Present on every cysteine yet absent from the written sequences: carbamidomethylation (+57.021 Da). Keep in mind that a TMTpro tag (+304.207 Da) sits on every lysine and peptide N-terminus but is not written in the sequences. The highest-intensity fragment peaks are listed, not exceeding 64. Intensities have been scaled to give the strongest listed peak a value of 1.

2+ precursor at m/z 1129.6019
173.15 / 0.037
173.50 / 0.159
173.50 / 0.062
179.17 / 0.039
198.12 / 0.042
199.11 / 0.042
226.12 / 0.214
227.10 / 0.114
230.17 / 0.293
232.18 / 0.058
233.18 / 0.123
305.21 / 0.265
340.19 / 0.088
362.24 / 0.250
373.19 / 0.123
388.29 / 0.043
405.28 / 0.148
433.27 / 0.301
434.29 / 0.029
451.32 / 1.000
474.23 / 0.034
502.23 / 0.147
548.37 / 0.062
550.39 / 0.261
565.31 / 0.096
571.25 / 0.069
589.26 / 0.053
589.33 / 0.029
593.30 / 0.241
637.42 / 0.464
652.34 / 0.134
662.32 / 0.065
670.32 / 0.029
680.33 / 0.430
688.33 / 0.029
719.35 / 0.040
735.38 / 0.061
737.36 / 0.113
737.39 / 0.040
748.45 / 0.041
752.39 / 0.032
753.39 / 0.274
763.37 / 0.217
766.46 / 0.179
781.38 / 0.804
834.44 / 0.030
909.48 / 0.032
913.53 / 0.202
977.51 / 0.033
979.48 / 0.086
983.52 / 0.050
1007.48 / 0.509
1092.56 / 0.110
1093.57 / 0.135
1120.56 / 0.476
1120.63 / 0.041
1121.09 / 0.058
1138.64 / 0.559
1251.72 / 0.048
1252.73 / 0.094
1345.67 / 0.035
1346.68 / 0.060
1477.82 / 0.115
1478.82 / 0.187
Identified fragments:
y1 +K: 451.32
y2 +V: 550.39
y3 +S: 637.42
y4 +E: 766.46
y5 +F: 913.53
y7 +PQ: 1138.64
y8 +L: 1251.72
y10 +PE: 1477.82
b1 +G: 362.24
b2 +A: 433.27
b3 +C: 593.30
b4 +S: 680.33
b5 +T: 781.38
b7 +PE: 1007.48
b8 +L: 1120.56
b10 +PQ: 1345.67
y1-NH3: 434.29
y4-H2O: 748.45
y7-H2O: 1120.63
b4-H2O: 662.32
b5-H2O: 763.37
a2: 405.28
a3: 565.31
a4: 652.34
a5: 753.39
a7: 979.48
a8: 1092.56
parent-NH3++: 1121.09
int PQ-CO: 198.12
int TP: 199.11
int PQ: 226.12
int PE: 227.10
int PEL: 340.19
int PQF: 373.19
int PQFE: 502.23
int PQFES: 589.26
int PQFESV: 688.33
intact tag: 305.21
a8 M+1: 1093.57
y10 M+1: 1478.82
Best match: GACSTPELPQFESVK, confident, 99%
Modifications: only the fixed ones; Mass error: -0.8 ppm; Bonds covered: 12 of 14; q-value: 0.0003; Taxon: Rattus norvegicus; Precursor neutral mass: 2257.189 Da

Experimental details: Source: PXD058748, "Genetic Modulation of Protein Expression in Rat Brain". In terms of species, the sample is from Rattus norvegicus. Conditions of this sample: material: whole brain. Protein digestion was performed with trypsin. Instrument: Orbitrap Fusion (fragmentation by HCD).